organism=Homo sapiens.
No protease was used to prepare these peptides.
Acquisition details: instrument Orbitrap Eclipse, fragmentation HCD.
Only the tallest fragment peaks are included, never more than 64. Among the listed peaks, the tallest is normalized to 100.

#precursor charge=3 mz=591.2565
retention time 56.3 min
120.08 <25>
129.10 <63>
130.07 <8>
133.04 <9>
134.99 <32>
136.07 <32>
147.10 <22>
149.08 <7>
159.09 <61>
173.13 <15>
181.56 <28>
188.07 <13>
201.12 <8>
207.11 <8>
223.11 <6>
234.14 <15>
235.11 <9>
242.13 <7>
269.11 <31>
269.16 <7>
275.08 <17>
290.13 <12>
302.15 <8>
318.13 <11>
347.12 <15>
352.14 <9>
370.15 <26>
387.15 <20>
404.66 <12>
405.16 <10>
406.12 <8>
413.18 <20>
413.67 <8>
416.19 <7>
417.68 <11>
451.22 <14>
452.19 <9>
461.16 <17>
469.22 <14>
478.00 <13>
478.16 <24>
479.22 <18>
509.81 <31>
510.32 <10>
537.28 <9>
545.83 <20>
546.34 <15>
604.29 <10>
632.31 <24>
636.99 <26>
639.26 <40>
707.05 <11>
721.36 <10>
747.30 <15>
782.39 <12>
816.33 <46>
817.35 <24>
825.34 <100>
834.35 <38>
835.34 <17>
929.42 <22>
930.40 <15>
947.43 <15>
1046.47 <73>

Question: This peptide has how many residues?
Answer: Its length is 14 residues.

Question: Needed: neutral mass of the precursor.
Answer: Subtract 1.00728 from the m/z and multiply the result by 3: 1770.748 Da.

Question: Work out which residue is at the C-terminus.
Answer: S = serine.

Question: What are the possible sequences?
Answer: MHTVYDSIWC(+57.02)NMKS
Estimated confidence: 0.99

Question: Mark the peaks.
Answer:
m/z 133.04: imm. C(cam)
m/z 136.07: imm. Y
m/z 159.09: imm. W
m/z 173.13: int TV-CO
m/z 201.12: int TV
m/z 234.14: y2
m/z 269.11: b2
m/z 347.12: int WC(+57.02)
m/z 352.14: b3-H2O
m/z 370.15: b3
m/z 404.66: y6-NH3^2+
m/z 406.12: int C(+57.02)NM
m/z 413.18: y6^2+
m/z 417.68: b7^2+
m/z 451.22: b4-H2O
m/z 461.16: int WC(+57.02)N
m/z 469.22: b4
m/z 479.22: y4
m/z 639.26: y5
m/z 816.33: b7-H2O
m/z 825.34: y6
m/z 834.35: b7
m/z 929.42: b8-H2O
m/z 947.43: b8